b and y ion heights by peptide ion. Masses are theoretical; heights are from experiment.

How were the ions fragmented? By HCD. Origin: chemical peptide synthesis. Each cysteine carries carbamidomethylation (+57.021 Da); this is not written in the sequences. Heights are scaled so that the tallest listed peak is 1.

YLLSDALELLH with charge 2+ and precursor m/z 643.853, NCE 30
(156.077,0.240) y1
(269.161,0.190) y2
(277.155,1.000) b2
(382.245,0.130) y3
(390.239,0.060) b3
(511.287,0.120) y4
(624.372,0.110) y5
(695.409,0.150) y6
(810.436,0.230) y7
(897.468,0.650) y8
(1010.552,0.790) y9
(1123.636,0.080) y10

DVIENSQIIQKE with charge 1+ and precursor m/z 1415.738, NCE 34
(215.103,0.370) b2
(276.155,0.510) y2
(328.187,0.710) b3
(404.214,0.270) y3
(457.229,0.700) b4
(517.298,0.440) y4
(571.272,0.570) b5
(630.382,0.410) y5
(658.304,1.000) b6
(758.441,0.090) y6
(786.363,0.740) b7
(845.473,0.230) y7
(899.447,0.910) b8
(959.516,0.230) y8
(1012.531,0.170) b9
(1088.558,0.150) y9
(1140.589,0.030) b10
(1201.642,0.080) y10
(1300.711,0.030) y11

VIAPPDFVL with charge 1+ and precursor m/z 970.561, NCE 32
(213.160,0.030) b2
(284.197,0.020) b3
(590.318,0.060) y5
(687.371,1.000) y6
(740.398,0.050) b7
(758.408,0.050) y7
(839.466,0.020) b8

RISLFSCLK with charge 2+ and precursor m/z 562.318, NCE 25
(147.113,0.930) y1
(260.197,0.540) y2
(270.192,0.050) b2
(309.192,0.140) b5^2
(352.708,0.070) b6^2
(357.224,0.030) b3
(420.228,0.160) y3
(432.723,0.060) b7^2
(470.309,0.150) b4
(489.266,0.050) b8^2
(507.260,0.230) y4
(617.377,0.410) b5
(654.328,0.080) y5
(704.409,0.280) b6
(767.412,0.040) y6
(854.444,0.110) y7
(864.440,0.800) b7
(967.528,0.120) y8
(977.524,1.000) b8

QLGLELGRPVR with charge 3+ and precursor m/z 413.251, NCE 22
(175.119,0.010) y1
(242.150,0.030) b2
(292.685,0.090) y5^2
(349.227,0.210) y6^2
(371.240,0.030) y3
(413.748,0.950) y7^2
(470.290,0.080) y8^2
(498.801,1.000) y9^2
(555.343,0.070) y10^2

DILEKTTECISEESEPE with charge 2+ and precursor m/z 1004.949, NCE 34
(148.060,0.040) y1
(229.118,0.090) b2
(245.113,1.000) y2
(342.202,0.050) b3
(471.245,0.040) b4
(599.340,0.020) b5
(700.388,0.030) b6
(930.478,0.030) b8
(1090.509,0.030) b9
(1203.593,0.020) b10

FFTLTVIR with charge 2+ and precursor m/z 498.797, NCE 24
(175.119,0.030) y1
(288.203,0.030) y2
(295.144,0.260) b2
(387.271,0.070) y3
(396.192,0.110) b3
(425.263,0.030) y7^2
(488.319,0.260) y4
(601.403,0.210) y5
(702.451,1.000) y6
(849.519,0.110) y7

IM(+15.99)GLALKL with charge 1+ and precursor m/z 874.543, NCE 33
(260.197,0.559) y2
(261.127,0.428) b2
(318.148,1.000) b3
(373.281,0.416) y3
(431.232,0.377) b4
(444.318,0.493) y4
(502.269,0.961) b5
(557.402,0.104) y5
(614.424,0.416) y6
(615.353,0.390) b6
(743.448,0.143) b7
(761.459,0.221) y7